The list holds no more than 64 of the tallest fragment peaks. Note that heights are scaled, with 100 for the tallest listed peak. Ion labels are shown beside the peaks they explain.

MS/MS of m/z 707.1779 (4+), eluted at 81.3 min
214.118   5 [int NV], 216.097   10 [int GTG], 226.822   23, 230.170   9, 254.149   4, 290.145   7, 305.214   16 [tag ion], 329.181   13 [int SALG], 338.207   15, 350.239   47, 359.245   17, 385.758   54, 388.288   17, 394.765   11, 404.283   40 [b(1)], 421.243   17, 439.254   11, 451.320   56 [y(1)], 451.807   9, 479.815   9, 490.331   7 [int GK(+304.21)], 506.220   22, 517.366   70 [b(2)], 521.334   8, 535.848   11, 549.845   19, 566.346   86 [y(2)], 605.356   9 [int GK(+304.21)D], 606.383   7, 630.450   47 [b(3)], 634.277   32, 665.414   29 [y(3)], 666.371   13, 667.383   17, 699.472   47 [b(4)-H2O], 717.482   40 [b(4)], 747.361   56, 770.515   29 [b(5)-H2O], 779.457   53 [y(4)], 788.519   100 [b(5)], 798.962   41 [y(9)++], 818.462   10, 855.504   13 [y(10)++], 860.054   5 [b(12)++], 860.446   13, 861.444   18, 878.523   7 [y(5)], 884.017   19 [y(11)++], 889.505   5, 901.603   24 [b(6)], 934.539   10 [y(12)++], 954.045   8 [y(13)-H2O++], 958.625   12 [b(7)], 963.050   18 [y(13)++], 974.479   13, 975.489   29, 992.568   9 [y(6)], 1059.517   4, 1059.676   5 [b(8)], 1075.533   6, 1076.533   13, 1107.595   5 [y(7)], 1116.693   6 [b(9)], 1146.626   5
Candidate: (+304.21)-VIISALGTGIGK(+304.21)DNVNVDK(+304.21)
Chance of being right: 99%
Calculated mass: 2824.6844 Da
Share of listed intensity explained: 60%
Cleavages seen: 17 of 18
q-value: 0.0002
Protein's organism: Bdellovibrio bacteriovorus
Precursor neutral mass: 2824.682 Da
Order not fixed by the main ion series: G11-K12

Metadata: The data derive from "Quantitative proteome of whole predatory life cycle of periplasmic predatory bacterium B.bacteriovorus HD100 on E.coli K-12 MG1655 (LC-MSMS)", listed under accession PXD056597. Origin (species): Bdellovibrio bacteriovorus HD100. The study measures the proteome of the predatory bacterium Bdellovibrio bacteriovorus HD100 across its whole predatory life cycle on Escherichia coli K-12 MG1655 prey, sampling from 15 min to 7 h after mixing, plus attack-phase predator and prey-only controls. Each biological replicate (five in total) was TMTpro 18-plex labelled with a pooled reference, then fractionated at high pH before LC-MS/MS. Recorded for this sample: strain: HD100 and K-12 MG1655; material: cell pellet; genotype: wild type; medium: Ca/HEPES buffer. The protease here was trypsin. Spectra were acquired on Orbitrap Fusion Lumos.